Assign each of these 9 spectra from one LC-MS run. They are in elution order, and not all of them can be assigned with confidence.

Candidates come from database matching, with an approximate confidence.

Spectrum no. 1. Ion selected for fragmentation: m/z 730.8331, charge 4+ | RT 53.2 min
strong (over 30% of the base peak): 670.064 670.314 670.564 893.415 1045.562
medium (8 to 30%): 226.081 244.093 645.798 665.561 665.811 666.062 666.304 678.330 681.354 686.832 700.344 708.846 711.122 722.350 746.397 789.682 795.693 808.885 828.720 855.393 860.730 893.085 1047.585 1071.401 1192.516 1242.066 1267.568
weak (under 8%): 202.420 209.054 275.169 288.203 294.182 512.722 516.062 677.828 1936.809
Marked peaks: 670.314 = y24 4+ isotope; 670.564 = y24 4+ 2nd isotope; 670.064 = y24 4+; 893.415 = y24 3+ isotope; 860.730 = y23 3+; 893.085 = y24 3+; 226.081 = b2-H2O; 746.397 = y13 2+; 681.354 = y6; 244.093 = b2; 666.304 = b6; 645.798 = y23 4+; 1192.516 = y21 2+; 1242.066 = y22 2+; 275.169 = y3; 294.182 = internal PPV
Assignment: ENPPVEDSSDEDDKRNQGNLYDKAGK (confidence 0.90)

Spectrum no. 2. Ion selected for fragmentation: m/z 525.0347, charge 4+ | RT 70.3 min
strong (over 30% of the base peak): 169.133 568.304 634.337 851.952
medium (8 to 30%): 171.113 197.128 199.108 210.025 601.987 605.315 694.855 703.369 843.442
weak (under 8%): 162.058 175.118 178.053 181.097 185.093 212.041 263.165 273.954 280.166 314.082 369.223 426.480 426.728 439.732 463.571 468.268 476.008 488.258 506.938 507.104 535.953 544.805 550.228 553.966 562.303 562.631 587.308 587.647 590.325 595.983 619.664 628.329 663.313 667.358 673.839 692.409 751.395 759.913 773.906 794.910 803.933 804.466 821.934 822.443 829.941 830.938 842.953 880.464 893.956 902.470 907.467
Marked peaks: no ion series assigned
Assignment: unknown

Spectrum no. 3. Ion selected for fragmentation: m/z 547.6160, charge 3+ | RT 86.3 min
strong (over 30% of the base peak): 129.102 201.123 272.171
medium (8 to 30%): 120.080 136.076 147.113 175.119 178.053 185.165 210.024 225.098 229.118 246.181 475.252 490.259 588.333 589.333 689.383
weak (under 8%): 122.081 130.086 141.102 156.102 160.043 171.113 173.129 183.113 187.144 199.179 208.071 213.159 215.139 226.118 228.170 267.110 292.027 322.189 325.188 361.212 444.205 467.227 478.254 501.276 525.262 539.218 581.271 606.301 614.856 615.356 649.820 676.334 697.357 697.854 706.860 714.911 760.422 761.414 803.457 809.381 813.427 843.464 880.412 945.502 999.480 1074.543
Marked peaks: 129.102 = y1-H2O; 147.113 = y1; 120.080 = imm(F); 649.820 = y10 2+; 130.086 = y1-NH3; 1074.543 = y8; 228.170 = b2; 606.301 = y9 2+; 325.188 = b3-H2O
Assignment: KVDSHQHQKMQFK (confidence 0.80)

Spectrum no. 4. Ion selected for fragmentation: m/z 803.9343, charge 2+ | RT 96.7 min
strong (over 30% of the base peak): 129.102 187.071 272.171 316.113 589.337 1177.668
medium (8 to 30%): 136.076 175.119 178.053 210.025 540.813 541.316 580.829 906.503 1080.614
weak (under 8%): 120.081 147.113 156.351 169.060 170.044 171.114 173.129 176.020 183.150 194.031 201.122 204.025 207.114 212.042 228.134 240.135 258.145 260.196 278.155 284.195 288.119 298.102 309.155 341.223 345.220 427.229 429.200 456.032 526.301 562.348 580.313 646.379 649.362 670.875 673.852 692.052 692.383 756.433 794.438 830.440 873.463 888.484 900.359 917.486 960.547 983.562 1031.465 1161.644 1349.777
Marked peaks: no ion series assigned
Assignment: none found

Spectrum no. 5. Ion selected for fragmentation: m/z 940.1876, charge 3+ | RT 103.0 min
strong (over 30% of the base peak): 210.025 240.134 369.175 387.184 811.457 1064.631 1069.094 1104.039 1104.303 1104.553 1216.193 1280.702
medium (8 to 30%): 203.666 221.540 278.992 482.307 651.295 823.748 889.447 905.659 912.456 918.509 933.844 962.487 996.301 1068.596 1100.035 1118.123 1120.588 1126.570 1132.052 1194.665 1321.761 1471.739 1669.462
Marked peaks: no ion series assigned
Assignment: no confident match

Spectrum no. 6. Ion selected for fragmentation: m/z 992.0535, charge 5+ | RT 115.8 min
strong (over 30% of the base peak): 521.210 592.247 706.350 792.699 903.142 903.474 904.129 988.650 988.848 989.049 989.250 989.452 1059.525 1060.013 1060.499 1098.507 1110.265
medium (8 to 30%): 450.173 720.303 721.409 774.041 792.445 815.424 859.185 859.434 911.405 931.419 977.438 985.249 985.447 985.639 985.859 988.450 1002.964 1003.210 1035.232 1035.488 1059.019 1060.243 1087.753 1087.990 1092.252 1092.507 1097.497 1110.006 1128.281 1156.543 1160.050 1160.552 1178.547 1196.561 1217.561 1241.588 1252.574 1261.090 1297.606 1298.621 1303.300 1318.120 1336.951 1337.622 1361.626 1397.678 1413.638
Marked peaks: no ion series assigned
Assignment: none found

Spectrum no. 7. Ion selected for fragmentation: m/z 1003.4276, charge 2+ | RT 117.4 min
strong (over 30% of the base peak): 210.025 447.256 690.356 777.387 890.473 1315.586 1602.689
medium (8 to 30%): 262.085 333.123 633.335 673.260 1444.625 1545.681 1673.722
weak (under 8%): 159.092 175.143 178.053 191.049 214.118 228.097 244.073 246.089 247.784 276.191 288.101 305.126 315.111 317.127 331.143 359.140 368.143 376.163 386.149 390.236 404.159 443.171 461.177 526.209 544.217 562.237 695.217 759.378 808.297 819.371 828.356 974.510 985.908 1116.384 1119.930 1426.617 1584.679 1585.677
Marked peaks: no ion series assigned
Assignment: no reliable match

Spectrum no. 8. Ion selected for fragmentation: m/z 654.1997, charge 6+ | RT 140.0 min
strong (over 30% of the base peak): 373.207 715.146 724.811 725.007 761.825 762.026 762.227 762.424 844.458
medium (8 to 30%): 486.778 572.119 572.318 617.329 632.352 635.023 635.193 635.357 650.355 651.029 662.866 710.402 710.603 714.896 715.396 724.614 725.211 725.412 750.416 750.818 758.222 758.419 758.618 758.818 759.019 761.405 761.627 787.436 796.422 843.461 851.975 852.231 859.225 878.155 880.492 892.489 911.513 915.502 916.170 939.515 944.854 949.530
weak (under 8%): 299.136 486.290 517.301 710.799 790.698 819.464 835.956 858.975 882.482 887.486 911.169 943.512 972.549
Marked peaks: no ion series assigned
Assignment: no confident match

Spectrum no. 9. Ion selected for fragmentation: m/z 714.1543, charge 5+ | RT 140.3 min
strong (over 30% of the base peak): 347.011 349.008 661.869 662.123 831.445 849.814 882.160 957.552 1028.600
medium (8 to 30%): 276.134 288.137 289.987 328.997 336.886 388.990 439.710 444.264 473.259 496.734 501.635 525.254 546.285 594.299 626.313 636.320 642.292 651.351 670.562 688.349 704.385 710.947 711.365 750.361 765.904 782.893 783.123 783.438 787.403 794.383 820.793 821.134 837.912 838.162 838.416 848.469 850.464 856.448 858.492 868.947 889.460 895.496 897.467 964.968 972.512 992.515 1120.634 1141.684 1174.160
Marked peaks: no ion series assigned
Assignment: unknown

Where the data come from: The study's record names Homo sapiens and Mus musculus. Proteolytic enzyme: trypsin. The spectra were recorded on Q Exactive.